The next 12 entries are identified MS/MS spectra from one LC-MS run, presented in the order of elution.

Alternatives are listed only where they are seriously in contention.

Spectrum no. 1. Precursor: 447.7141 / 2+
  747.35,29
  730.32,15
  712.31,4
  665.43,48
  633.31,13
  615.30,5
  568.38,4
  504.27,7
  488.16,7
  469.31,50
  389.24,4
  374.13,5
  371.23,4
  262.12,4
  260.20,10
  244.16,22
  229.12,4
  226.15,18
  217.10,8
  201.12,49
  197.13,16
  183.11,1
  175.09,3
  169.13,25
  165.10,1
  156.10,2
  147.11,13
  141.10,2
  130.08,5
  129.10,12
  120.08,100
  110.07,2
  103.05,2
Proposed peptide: FNEDELK
Confidence in the match: 99%
Alternative assignments: n/a
Molecular formula: C39H59N9O15; Explained intensity: 45%; Cleavages seen: 6 of 6; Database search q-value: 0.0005
Marked peaks:
  747.35,29 [y6]
  730.32,15 [y6-NH3]
  712.31,4 [?]
  665.43,48 [?]
  633.31,13 [y5]
  615.30,5 [y5-H2O]
  568.38,4 [?]
  504.27,7 [y4]
  488.16,7 [int(NEDE)]
  469.31,50 [?]
  389.24,4 [y3]
  374.13,5 [?]
  371.23,4 [y3-H2O]
  262.12,4 [b2]
  260.20,10 [y2]
  244.16,22 [?]
  229.12,4 [?]
  226.15,18 [?]
  217.10,8 [?]
  201.12,49 [?]
  197.13,16 [?]
  183.11,1 [?]
  175.09,3 [?]
  169.13,25 [?]
  165.10,1 [?]
  156.10,2 [?]
  147.11,13 [y1]
  141.10,2 [?]
  130.08,5 [?]
  129.10,12 [y1-H2O]
  120.08,100 [F immonium]
  110.07,2 [?]
  103.05,2 [?]

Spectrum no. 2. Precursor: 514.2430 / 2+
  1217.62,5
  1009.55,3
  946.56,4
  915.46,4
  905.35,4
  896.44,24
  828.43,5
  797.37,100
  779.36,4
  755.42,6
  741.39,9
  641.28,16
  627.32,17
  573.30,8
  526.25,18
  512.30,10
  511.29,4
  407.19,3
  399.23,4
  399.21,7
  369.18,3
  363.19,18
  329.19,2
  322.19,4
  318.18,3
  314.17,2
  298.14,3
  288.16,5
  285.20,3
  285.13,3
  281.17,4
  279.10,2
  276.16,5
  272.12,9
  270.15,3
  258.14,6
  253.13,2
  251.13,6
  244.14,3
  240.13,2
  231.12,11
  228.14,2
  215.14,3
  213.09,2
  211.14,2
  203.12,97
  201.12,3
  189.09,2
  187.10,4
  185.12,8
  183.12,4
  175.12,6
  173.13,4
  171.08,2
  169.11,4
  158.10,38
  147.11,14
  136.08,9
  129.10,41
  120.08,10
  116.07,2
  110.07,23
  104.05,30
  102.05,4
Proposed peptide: MVGVDYSEK
Confidence in the match: 99%
Alternative assignments: n/a
Molecular formula: C44H70N10O16S; Explained intensity: 53%; Cleavages seen: 6 of 8; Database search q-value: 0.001
Marked peaks:
  1217.62,5 [?]
  1009.55,3 [?]
  946.56,4 [?]
  915.46,4 [?]
  905.35,4 [?]
  896.44,24 [y8]
  828.43,5 [?]
  797.37,100 [y7]
  779.36,4 [y7-H2O]
  755.42,6 [?]
  741.39,9 [?]
  641.28,16 [y5]
  627.32,17 [?]
  573.30,8 [?]
  526.25,18 [y4]
  512.30,10 [?]
  511.29,4 [?]
  407.19,3 [?]
  399.23,4 [?]
  399.21,7 [?]
  369.18,3 [?]
  363.19,18 [y3]
  329.19,2 [?]
  322.19,4 [?]
  318.18,3 [?]
  314.17,2 [?]
  298.14,3 [?]
  288.16,5 [?]
  285.20,3 [?]
  285.13,3 [?]
  281.17,4 [?]
  279.10,2 [int(DY)]
  276.16,5 [y2]
  272.12,9 [int(GVD)]
  270.15,3 [?]
  258.14,6 [y2-H2O]
  253.13,2 [?]
  251.13,6 [?]
  244.14,3 [?]
  240.13,2 [?]
  231.12,11 [b2]
  228.14,2 [?]
  215.14,3 [?]
  213.09,2 [?]
  211.14,2 [?]
  203.12,97 [a2]
  201.12,3 [?]
  189.09,2 [?]
  187.10,4 [?]
  185.12,8 [?]
  183.12,4 [?]
  175.12,6 [?]
  173.13,4 [?]
  171.08,2 [?]
  169.11,4 [?]
  158.10,38 [?]
  147.11,14 [?]
  136.08,9 [Y immonium]
  129.10,41 [?]
  120.08,10 [?]
  116.07,2 [?]
  110.07,23 [?]
  104.05,30 [M immonium]
  102.05,4 [E immonium]

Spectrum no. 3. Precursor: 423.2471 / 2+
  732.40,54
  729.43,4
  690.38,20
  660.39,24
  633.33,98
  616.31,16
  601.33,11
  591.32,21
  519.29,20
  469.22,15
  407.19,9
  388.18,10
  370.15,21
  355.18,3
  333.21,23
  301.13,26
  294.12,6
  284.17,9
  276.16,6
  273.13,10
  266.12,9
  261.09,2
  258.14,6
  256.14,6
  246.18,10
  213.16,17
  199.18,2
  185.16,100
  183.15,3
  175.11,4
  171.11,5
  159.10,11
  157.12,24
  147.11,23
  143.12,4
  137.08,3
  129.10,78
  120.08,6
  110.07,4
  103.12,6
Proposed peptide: LVNWSVK
Confidence in the match: 99%
Alternative assignments: n/a
Molecular formula: C40H64N10O10; Explained intensity: 65%; Cleavages seen: 6 of 6; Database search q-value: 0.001
Marked peaks:
  732.40,54 [y6]
  729.43,4 [?]
  690.38,20 [?]
  660.39,24 [?]
  633.33,98 [y5]
  616.31,16 [y5-NH3]
  601.33,11 [?]
  591.32,21 [?]
  519.29,20 [y4]
  469.22,15 [?]
  407.19,9 [?]
  388.18,10 [?]
  370.15,21 [?]
  355.18,3 [?]
  333.21,23 [y3]
  301.13,26 [int(NW)]
  294.12,6 [?]
  284.17,9 [?]
  276.16,6 [?]
  273.13,10 [int(NW-CO)]
  266.12,9 [?]
  261.09,2 [?]
  258.14,6 [?]
  256.14,6 [?]
  246.18,10 [y2]
  213.16,17 [b2]
  199.18,2 [?]
  185.16,100 [a2]
  183.15,3 [?]
  175.11,4 [?]
  171.11,5 [?]
  159.10,11 [?]
  157.12,24 [?]
  147.11,23 [y1]
  143.12,4 [?]
  137.08,3 [?]
  129.10,78 [y1-H2O]
  120.08,6 [?]
  110.07,4 [?]
  103.12,6 [?]

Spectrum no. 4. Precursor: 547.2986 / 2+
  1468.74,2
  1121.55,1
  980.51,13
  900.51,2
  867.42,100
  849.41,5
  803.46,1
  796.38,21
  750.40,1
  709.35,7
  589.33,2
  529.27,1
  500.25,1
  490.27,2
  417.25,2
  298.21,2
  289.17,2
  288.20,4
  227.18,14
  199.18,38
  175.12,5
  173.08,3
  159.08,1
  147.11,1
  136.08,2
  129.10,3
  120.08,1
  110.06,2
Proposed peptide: IIASYEELR
Confidence in the match: 99%
Alternative assignments: n/a
Molecular formula: C49H80N12O16; Explained intensity: 88%; Cleavages seen: 7 of 8; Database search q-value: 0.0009
Marked peaks:
  1468.74,2 [?]
  1121.55,1 [?]
  980.51,13 [y8]
  900.51,2 [?]
  867.42,100 [y7]
  849.41,5 [y7-H2O]
  803.46,1 [?]
  796.38,21 [y6]
  750.40,1 [?]
  709.35,7 [y5]
  589.33,2 [?]
  529.27,1 [?]
  500.25,1 [?]
  490.27,2 [?]
  417.25,2 [y3]
  298.21,2 [b3]
  289.17,2 [?]
  288.20,4 [y2]
  227.18,14 [b2]
  199.18,38 [a2]
  175.12,5 [y1]
  173.08,3 [?]
  159.08,1 [?]
  147.11,1 [?]
  136.08,2 [Y immonium]
  129.10,3 [?]
  120.08,1 [?]
  110.06,2 [?]

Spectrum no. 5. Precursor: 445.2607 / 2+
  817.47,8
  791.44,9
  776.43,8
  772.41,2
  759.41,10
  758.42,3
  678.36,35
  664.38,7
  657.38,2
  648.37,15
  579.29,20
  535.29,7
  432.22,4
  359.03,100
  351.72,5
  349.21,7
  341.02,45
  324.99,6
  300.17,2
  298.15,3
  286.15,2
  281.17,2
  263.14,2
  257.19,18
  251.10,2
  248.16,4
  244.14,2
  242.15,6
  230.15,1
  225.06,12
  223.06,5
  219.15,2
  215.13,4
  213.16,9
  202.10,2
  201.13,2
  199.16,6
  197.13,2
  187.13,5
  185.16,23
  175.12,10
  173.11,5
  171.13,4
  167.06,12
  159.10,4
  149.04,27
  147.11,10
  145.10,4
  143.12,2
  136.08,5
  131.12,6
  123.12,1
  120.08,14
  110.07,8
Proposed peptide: IQLWTTK
Confidence in the match: 90%
Alternative assignments: n/a
Molecular formula: C42H68N10O11; Explained intensity: 12%; Cleavages seen: 5 of 6; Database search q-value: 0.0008
Marked peaks:
  817.47,8 [?]
  791.44,9 [?]
  776.43,8 [y6]
  772.41,2 [?]
  759.41,10 [y6-NH3]
  758.42,3 [y6-H2O]
  678.36,35 [?]
  664.38,7 [?]
  657.38,2 [?]
  648.37,15 [y5]
  579.29,20 [?]
  535.29,7 [y4]
  432.22,4 [?]
  359.03,100 [?]
  351.72,5 [?]
  349.21,7 [y3]
  341.02,45 [?]
  324.99,6 [?]
  300.17,2 [?]
  298.15,3 [?]
  286.15,2 [?]
  281.17,2 [?]
  263.14,2 [?]
  257.19,18 [?]
  251.10,2 [?]
  248.16,4 [y2]
  244.14,2 [?]
  242.15,6 [b2]
  230.15,1 [y2-H2O]
  225.06,12 [?]
  223.06,5 [?]
  219.15,2 [?]
  215.13,4 [?]
  213.16,9 [?]
  202.10,2 [?]
  201.13,2 [?]
  199.16,6 [?]
  197.13,2 [?]
  187.13,5 [?]
  185.16,23 [?]
  175.12,10 [?]
  173.11,5 [?]
  171.13,4 [?]
  167.06,12 [?]
  159.10,4 [?]
  149.04,27 [?]
  147.11,10 [?]
  145.10,4 [?]
  143.12,2 [?]
  136.08,5 [?]
  131.12,6 [?]
  123.12,1 [?]
  120.08,14 [?]
  110.07,8 [?]
Probably mixed in: VLVFQER (2+), giving y1 = 175.12 | b2 = 213.16 | y3 = 432.22 | y4 = 579.29 | y5 = 678.36 | y6 = 791.44

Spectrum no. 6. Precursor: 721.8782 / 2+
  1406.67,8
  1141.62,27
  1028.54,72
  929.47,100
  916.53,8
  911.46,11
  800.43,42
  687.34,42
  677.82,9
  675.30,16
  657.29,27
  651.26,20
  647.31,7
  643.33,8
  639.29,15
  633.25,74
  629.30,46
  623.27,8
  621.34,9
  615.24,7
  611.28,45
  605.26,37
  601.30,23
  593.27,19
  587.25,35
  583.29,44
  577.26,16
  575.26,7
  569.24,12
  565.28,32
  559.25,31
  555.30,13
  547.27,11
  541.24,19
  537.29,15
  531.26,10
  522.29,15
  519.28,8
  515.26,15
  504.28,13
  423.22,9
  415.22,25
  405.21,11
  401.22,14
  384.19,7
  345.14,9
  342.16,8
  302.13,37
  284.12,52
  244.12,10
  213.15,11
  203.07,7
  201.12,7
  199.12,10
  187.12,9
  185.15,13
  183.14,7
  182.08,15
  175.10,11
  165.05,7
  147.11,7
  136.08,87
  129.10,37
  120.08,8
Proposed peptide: DSVLVELTANPER
Confidence in the match: 99%
Alternative assignments: n/a
Molecular formula: C61H103N17O23; Explained intensity: 33%; Cleavages seen: 8 of 12; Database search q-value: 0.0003
Marked peaks:
  1406.67,8 [?]
  1141.62,27 [y10]
  1028.54,72 [y9]
  929.47,100 [y8]
  916.53,8 [?]
  911.46,11 [y8-H2O]
  800.43,42 [y7]
  687.34,42 [y6]
  677.82,9 [?]
  675.30,16 [?]
  657.29,27 [?]
  651.26,20 [?]
  647.31,7 [?]
  643.33,8 [b6]
  639.29,15 [?]
  633.25,74 [?]
  629.30,46 [?]
  623.27,8 [?]
  621.34,9 [?]
  615.24,7 [?]
  611.28,45 [?]
  605.26,37 [?]
  601.30,23 [?]
  593.27,19 [?]
  587.25,35 [?]
  583.29,44 [?]
  577.26,16 [?]
  575.26,7 [?]
  569.24,12 [?]
  565.28,32 [?]
  559.25,31 [?]
  555.30,13 [?]
  547.27,11 [?]
  541.24,19 [?]
  537.29,15 [?]
  531.26,10 [?]
  522.29,15 [?]
  519.28,8 [?]
  515.26,15 [y4]
  504.28,13 [?]
  423.22,9 [?]
  415.22,25 [b4]
  405.21,11 [?]
  401.22,14 [y3]
  384.19,7 [y3-NH3]
  345.14,9 [?]
  342.16,8 [?]
  302.13,37 [b3]
  284.12,52 [b3-H2O]
  244.12,10 [?]
  213.15,11 [?]
  203.07,7 [b2]
  201.12,7 [?]
  199.12,10 [?]
  187.12,9 [?]
  185.15,13 [?]
  183.14,7 [?]
  182.08,15 [?]
  175.10,11 [?]
  165.05,7 [?]
  147.11,7 [?]
  136.08,87 [?]
  129.10,37 [?]
  120.08,8 [?]

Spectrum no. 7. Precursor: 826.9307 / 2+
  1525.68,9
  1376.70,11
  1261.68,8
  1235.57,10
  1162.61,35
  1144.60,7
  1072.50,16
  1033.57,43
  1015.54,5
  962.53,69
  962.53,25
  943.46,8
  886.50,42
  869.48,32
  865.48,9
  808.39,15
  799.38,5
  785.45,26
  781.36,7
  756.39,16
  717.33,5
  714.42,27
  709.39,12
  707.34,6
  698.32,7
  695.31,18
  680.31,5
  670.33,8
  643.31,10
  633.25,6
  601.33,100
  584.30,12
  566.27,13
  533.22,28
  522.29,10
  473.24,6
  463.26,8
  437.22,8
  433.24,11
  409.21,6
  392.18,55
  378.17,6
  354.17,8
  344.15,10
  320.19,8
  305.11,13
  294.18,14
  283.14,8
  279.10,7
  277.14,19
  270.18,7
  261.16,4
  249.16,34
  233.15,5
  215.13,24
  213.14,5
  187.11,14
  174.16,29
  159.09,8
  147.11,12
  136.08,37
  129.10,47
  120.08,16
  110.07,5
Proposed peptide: LYDVEFTALPANATK
Confidence in the match: 99%
Alternative assignments: n/a
Molecular formula: C76H117N17O24; Explained intensity: 53%; Cleavages seen: 10 of 14; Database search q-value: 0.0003
Marked peaks:
  1525.68,9 [?]
  1376.70,11 [y13]
  1261.68,8 [y12]
  1235.57,10 [?]
  1162.61,35 [y11]
  1144.60,7 [y11-H2O]
  1072.50,16 [?]
  1033.57,43 [y10]
  1015.54,5 [?]
  962.53,69 [?]
  962.53,25 [?]
  943.46,8 [?]
  886.50,42 [y9]
  869.48,32 [y9-NH3]
  865.48,9 [?]
  808.39,15 [?]
  799.38,5 [?]
  785.45,26 [y8]
  781.36,7 [?]
  756.39,16 [?]
  717.33,5 [?]
  714.42,27 [y7]
  709.39,12 [?]
  707.34,6 [?]
  698.32,7 [?]
  695.31,18 [?]
  680.31,5 [?]
  670.33,8 [?]
  643.31,10 [?]
  633.25,6 [?]
  601.33,100 [y6]
  584.30,12 [y6-NH3]
  566.27,13 [?]
  533.22,28 [?]
  522.29,10 [?]
  473.24,6 [b4-H2O]
  463.26,8 [?]
  437.22,8 [?]
  433.24,11 [y4]
  409.21,6 [?]
  392.18,55 [b3]
  378.17,6 [int(YDV)]
  354.17,8 [?]
  344.15,10 [?]
  320.19,8 [?]
  305.11,13 [?]
  294.18,14 [?]
  283.14,8 [int(PAN)]
  279.10,7 [int(YD)]
  277.14,19 [?]
  270.18,7 [?]
  261.16,4 [?]
  249.16,34 [a2]
  233.15,5 [?]
  215.13,24 [?]
  213.14,5 [?]
  187.11,14 [?]
  174.16,29 [?]
  159.09,8 [?]
  147.11,12 [y1]
  136.08,37 [Y immonium]
  129.10,47 [y1-H2O]
  120.08,16 [F immonium]
  110.07,5 [?]

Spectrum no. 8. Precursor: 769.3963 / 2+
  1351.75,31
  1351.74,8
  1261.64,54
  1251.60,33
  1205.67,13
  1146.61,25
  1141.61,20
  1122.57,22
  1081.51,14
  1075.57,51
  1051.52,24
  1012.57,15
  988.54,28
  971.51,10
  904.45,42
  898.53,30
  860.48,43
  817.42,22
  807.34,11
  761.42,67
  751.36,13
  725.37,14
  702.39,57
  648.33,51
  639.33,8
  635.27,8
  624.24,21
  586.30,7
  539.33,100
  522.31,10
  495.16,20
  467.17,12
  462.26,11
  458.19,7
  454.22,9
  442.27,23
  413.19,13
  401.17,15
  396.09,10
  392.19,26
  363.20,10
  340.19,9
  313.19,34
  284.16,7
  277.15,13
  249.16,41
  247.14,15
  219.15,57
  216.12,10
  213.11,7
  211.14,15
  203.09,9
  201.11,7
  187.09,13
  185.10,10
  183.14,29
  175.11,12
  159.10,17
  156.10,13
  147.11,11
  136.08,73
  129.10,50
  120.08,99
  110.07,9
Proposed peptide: YLDASQVLGEVSTR
Confidence in the match: 99%
Alternative assignments: n/a
Molecular formula: C66H108N18O24; Explained intensity: 32%; Cleavages seen: 9 of 13; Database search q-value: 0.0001
Marked peaks:
  1351.75,31 [?]
  1351.74,8 [?]
  1261.64,54 [y12]
  1251.60,33 [?]
  1205.67,13 [?]
  1146.61,25 [y11]
  1141.61,20 [?]
  1122.57,22 [?]
  1081.51,14 [?]
  1075.57,51 [y10]
  1051.52,24 [?]
  1012.57,15 [?]
  988.54,28 [y9]
  971.51,10 [y9-NH3]
  904.45,42 [?]
  898.53,30 [?]
  860.48,43 [y8]
  817.42,22 [?]
  807.34,11 [?]
  761.42,67 [y7]
  751.36,13 [?]
  725.37,14 [?]
  702.39,57 [?]
  648.33,51 [y6]
  639.33,8 [?]
  635.27,8 [?]
  624.24,21 [?]
  586.30,7 [?]
  539.33,100 [?]
  522.31,10 [?]
  495.16,20 [?]
  467.17,12 [?]
  462.26,11 [y4]
  458.19,7 [?]
  454.22,9 [?]
  442.27,23 [?]
  413.19,13 [?]
  401.17,15 [?]
  396.09,10 [?]
  392.19,26 [b3]
  363.20,10 [y3]
  340.19,9 [?]
  313.19,34 [?]
  284.16,7 [?]
  277.15,13 [b2]
  249.16,41 [a2]
  247.14,15 [?]
  219.15,57 [?]
  216.12,10 [?]
  213.11,7 [?]
  211.14,15 [?]
  203.09,9 [?]
  201.11,7 [?]
  187.09,13 [?]
  185.10,10 [?]
  183.14,29 [?]
  175.11,12 [?]
  159.10,17 [?]
  156.10,13 [?]
  147.11,11 [?]
  136.08,73 [Y immonium]
  129.10,50 [?]
  120.08,99 [?]
  110.07,9 [?]

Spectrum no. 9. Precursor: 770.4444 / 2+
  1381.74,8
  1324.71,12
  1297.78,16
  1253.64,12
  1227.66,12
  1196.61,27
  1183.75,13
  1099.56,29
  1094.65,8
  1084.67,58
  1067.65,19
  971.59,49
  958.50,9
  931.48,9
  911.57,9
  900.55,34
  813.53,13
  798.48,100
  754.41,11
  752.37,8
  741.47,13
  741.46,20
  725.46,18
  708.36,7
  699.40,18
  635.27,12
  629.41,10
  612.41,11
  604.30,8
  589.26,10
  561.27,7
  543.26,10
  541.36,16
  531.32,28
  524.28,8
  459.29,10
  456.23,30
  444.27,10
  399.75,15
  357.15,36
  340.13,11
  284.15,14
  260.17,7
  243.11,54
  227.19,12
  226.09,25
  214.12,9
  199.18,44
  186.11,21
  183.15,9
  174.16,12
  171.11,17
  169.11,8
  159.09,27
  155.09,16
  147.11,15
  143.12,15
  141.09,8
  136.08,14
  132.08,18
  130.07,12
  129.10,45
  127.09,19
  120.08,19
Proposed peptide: NQNVLASLAVANVVK
Confidence in the match: 99%
Alternative assignments: n/a
Molecular formula: C67H118N20O21; Explained intensity: 29%; Cleavages seen: 8 of 14; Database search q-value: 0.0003
Marked peaks:
  1381.74,8 [?]
  1324.71,12 [?]
  1297.78,16 [y13]
  1253.64,12 [?]
  1227.66,12 [?]
  1196.61,27 [?]
  1183.75,13 [y12]
  1099.56,29 [?]
  1094.65,8 [?]
  1084.67,58 [y11]
  1067.65,19 [y11-NH3]
  971.59,49 [y10]
  958.50,9 [?]
  931.48,9 [?]
  911.57,9 [?]
  900.55,34 [y9]
  813.53,13 [y8]
  798.48,100 [?]
  754.41,11 [?]
  752.37,8 [?]
  741.47,13 [?]
  741.46,20 [?]
  725.46,18 [?]
  708.36,7 [?]
  699.40,18 [?]
  635.27,12 [?]
  629.41,10 [y6]
  612.41,11 [?]
  604.30,8 [?]
  589.26,10 [?]
  561.27,7 [?]
  543.26,10 [?]
  541.36,16 [?]
  531.32,28 [?]
  524.28,8 [?]
  459.29,10 [y4]
  456.23,30 [b4]
  444.27,10 [?]
  399.75,15 [?]
  357.15,36 [b3]
  340.13,11 [b3-NH3]
  284.15,14 [?]
  260.17,7 [?]
  243.11,54 [b2]
  227.19,12 [?]
  226.09,25 [?]
  214.12,9 [?]
  199.18,44 [?]
  186.11,21 [?]
  183.15,9 [?]
  174.16,12 [?]
  171.11,17 [?]
  169.11,8 [?]
  159.09,27 [?]
  155.09,16 [?]
  147.11,15 [?]
  143.12,15 [?]
  141.09,8 [?]
  136.08,14 [?]
  132.08,18 [?]
  130.07,12 [?]
  129.10,45 [?]
  127.09,19 [?]
  120.08,19 [?]

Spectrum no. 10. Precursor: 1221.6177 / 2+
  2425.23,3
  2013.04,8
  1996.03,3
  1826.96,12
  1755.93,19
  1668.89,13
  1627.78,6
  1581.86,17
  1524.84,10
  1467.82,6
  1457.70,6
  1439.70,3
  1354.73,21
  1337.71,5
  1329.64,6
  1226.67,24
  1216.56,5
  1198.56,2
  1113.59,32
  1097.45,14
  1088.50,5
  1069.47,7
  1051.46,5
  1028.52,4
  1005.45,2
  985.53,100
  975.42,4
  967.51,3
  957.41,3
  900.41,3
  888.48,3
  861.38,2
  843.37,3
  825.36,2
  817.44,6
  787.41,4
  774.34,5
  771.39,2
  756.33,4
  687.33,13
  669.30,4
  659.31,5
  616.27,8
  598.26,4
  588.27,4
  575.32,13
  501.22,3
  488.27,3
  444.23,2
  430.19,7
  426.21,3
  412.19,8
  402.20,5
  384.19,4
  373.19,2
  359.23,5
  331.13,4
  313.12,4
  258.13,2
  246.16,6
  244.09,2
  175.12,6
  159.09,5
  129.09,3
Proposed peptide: AGDSVWASSGGLQLQPAEISEIAR
Confidence in the match: 99%
Alternative assignments: n/a
Molecular formula: C105H168N30O37; Explained intensity: 81%; Cleavages seen: 18 of 23; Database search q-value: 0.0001
Marked peaks:
  2425.23,3 [?]
  2013.04,8 [y19]
  1996.03,3 [y19-NH3]
  1826.96,12 [y18]
  1755.93,19 [y17]
  1668.89,13 [y16]
  1627.78,6 [?]
  1581.86,17 [y15]
  1524.84,10 [y14]
  1467.82,6 [y13]
  1457.70,6 [b15]
  1439.70,3 [b15-H2O]
  1354.73,21 [y12]
  1337.71,5 [y12-NH3]
  1329.64,6 [b14]
  1226.67,24 [y11]
  1216.56,5 [b13]
  1198.56,2 [b13-H2O]
  1113.59,32 [y10]
  1097.45,14 [?]
  1088.50,5 [b12]
  1069.47,7 [?]
  1051.46,5 [?]
  1028.52,4 [?]
  1005.45,2 [?]
  985.53,100 [y9]
  975.42,4 [b11]
  967.51,3 [?]
  957.41,3 [b11-H2O]
  900.41,3 [?]
  888.48,3 [y8]
  861.38,2 [b9]
  843.37,3 [b9-H2O]
  825.36,2 [?]
  817.44,6 [y7]
  787.41,4 [?]
  774.34,5 [b8]
  771.39,2 [?]
  756.33,4 [b8-H2O]
  687.33,13 [?]
  669.30,4 [b7-H2O]
  659.31,5 [?]
  616.27,8 [b6]
  598.26,4 [b6-H2O]
  588.27,4 [a6]
  575.32,13 [y5]
  501.22,3 [?]
  488.27,3 [?]
  444.23,2 [int(SVWA)]
  430.19,7 [b5]
  426.21,3 [?]
  412.19,8 [b5-H2O]
  402.20,5 [a5]
  384.19,4 [?]
  373.19,2 [int(SVW)]
  359.23,5 [?]
  331.13,4 [b4]
  313.12,4 [b4-H2O]
  258.13,2 [?]
  246.16,6 [y2]
  244.09,2 [b3]
  175.12,6 [y1]
  159.09,5 [W immonium]
  129.09,3 [?]

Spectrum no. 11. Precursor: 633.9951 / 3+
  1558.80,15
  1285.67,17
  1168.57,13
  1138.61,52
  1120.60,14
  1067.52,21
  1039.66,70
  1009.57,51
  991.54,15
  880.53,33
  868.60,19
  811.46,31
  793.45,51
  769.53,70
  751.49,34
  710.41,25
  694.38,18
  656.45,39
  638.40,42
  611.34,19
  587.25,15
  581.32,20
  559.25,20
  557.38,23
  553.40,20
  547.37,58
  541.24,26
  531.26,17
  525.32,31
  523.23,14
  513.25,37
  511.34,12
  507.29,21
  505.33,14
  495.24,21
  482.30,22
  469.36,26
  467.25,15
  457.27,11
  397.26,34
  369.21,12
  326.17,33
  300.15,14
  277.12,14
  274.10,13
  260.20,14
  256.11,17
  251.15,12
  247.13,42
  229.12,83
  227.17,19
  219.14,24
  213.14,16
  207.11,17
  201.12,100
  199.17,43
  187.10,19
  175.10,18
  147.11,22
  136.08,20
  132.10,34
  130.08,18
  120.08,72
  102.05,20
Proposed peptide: LDIADSFEEELIQHLK
Confidence in the match: 99%
Alternative assignments: n/a
Molecular formula: C85H134N20O29; Explained intensity: 38%; Cleavages seen: 12 of 15; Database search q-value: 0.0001
Marked peaks:
  1558.80,15 [y13]
  1285.67,17 [y10]
  1168.57,13 [?]
  1138.61,52 [y9]
  1120.60,14 [y9-H2O]
  1067.52,21 [?]
  1039.66,70 [?]
  1009.57,51 [y8]
  991.54,15 [y8-H2O]
  880.53,33 [y7]
  868.60,19 [?]
  811.46,31 [?]
  793.45,51 [?]
  769.53,70 [?]
  751.49,34 [y6]
  710.41,25 [?]
  694.38,18 [?]
  656.45,39 [?]
  638.40,42 [y5]
  611.34,19 [?]
  587.25,15 [?]
  581.32,20 [?]
  559.25,20 [?]
  557.38,23 [?]
  553.40,20 [?]
  547.37,58 [?]
  541.24,26 [?]
  531.26,17 [?]
  525.32,31 [y4]
  523.23,14 [?]
  513.25,37 [?]
  511.34,12 [?]
  507.29,21 [?]
  505.33,14 [?]
  495.24,21 [?]
  482.30,22 [?]
  469.36,26 [?]
  467.25,15 [?]
  457.27,11 [?]
  397.26,34 [y3]
  369.21,12 [?]
  326.17,33 [?]
  300.15,14 [int(DIA)]
  277.12,14 [?]
  274.10,13 [int(ADS)]
  260.20,14 [y2]
  256.11,17 [?]
  251.15,12 [?]
  247.13,42 [?]
  229.12,83 [b2]
  227.17,19 [?]
  219.14,24 [?]
  213.14,16 [?]
  207.11,17 [?]
  201.12,100 [a2]
  199.17,43 [?]
  187.10,19 [?]
  175.10,18 [?]
  147.11,22 [y1]
  136.08,20 [?]
  132.10,34 [?]
  130.08,18 [?]
  120.08,72 [F immonium]
  102.05,20 [E immonium]
Probably mixed in: LLGNVLVVVLAR (2+), giving b2 = 227.17 | y5 = 557.38 | y6 = 656.45 | y7 = 769.53 | y8 = 868.60 | y10 = 1039.66

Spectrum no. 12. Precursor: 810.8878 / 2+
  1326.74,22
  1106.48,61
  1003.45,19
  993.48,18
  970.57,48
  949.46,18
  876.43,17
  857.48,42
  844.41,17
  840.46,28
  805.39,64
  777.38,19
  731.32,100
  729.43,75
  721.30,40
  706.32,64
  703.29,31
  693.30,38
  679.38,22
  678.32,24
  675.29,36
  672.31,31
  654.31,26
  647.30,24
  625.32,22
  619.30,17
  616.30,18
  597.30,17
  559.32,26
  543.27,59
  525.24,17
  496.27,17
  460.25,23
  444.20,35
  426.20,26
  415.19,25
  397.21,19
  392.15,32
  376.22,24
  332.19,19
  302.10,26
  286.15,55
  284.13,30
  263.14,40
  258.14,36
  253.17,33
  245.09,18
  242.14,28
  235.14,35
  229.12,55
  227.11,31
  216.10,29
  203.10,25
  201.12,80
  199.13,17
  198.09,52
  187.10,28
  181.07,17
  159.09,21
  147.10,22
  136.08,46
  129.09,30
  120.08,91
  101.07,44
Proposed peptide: DLTNVEPELFEDLS
Confidence in the match: 90%
Alternative assignments: n/a
Molecular formula: C71H109N15O28; Explained intensity: 20%; Cleavages seen: 4 of 13; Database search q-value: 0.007
Marked peaks:
  1326.74,22 [?]
  1106.48,61 [?]
  1003.45,19 [?]
  993.48,18 [b9-H2O]
  970.57,48 [?]
  949.46,18 [y8]
  876.43,17 [?]
  857.48,42 [?]
  844.41,17 [?]
  840.46,28 [?]
  805.39,64 [?]
  777.38,19 [?]
  731.32,100 [?]
  729.43,75 [?]
  721.30,40 [?]
  706.32,64 [?]
  703.29,31 [?]
  693.30,38 [?]
  679.38,22 [?]
  678.32,24 [?]
  675.29,36 [?]
  672.31,31 [b6]
  654.31,26 [b6-H2O]
  647.30,24 [?]
  625.32,22 [?]
  619.30,17 [?]
  616.30,18 [?]
  597.30,17 [?]
  559.32,26 [?]
  543.27,59 [b5]
  525.24,17 [?]
  496.27,17 [?]
  460.25,23 [?]
  444.20,35 [b4]
  426.20,26 [b4-H2O]
  415.19,25 [?]
  397.21,19 [?]
  392.15,32 [?]
  376.22,24 [?]
  332.19,19 [?]
  302.10,26 [?]
  286.15,55 [?]
  284.13,30 [?]
  263.14,40 [?]
  258.14,36 [?]
  253.17,33 [?]
  245.09,18 [?]
  242.14,28 [?]
  235.14,35 [?]
  229.12,55 [b2]
  227.11,31 [?]
  216.10,29 [?]
  203.10,25 [?]
  201.12,80 [a2]
  199.13,17 [?]
  198.09,52 [?]
  187.10,28 [?]
  181.07,17 [?]
  159.09,21 [?]
  147.10,22 [?]
  136.08,46 [?]
  129.09,30 [?]
  120.08,91 [F immonium]
  101.07,44 [?]

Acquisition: The digest was prepared with trypsin.